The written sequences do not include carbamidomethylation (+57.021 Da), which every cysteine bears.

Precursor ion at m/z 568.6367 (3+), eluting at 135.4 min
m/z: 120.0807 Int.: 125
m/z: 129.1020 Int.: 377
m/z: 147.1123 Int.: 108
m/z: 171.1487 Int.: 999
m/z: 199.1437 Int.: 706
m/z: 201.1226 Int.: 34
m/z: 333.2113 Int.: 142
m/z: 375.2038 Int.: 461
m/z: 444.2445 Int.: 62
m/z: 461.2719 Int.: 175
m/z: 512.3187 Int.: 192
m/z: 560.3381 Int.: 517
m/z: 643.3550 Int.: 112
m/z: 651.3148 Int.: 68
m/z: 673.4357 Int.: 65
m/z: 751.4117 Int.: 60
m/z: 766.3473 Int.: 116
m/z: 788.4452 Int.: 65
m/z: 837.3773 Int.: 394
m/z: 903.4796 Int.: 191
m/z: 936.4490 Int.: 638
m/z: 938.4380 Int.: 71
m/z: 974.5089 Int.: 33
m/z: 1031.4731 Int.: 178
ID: KALAQMSADDIVQSVK (0.99)
Theoretical neutral mass: 1702.8924 Da
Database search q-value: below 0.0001
Organism: Pseudomonas putida
Marked peaks:
y1 147.1123
y3 333.2113
y4 461.2719
y5 560.3381
y6 673.4357
y7 788.4452
y8 903.4796
y9 974.5089
b5 512.3187
b6 643.3550
b10 1031.4731
y1-H2O 129.1020
y4-NH3 444.2445
Probably mixed in: VVVADFEPMK (2+), giving b2 199.1437, y3 375.2038, y5 651.3148, y7 837.3773, y8 936.4490

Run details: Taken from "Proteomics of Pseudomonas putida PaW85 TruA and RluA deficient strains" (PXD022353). The sample material stems from Pseudomonas putida KT2440. Recorded for this sample: strain: PaW85 (KT2440 isogenic); material: whole cells; genotype: truA deletion; medium: M9 glucose + casamino acids; time: mid-log phase. Cleavage enzyme: trypsin. Acquired on LTQ Orbitrap XL.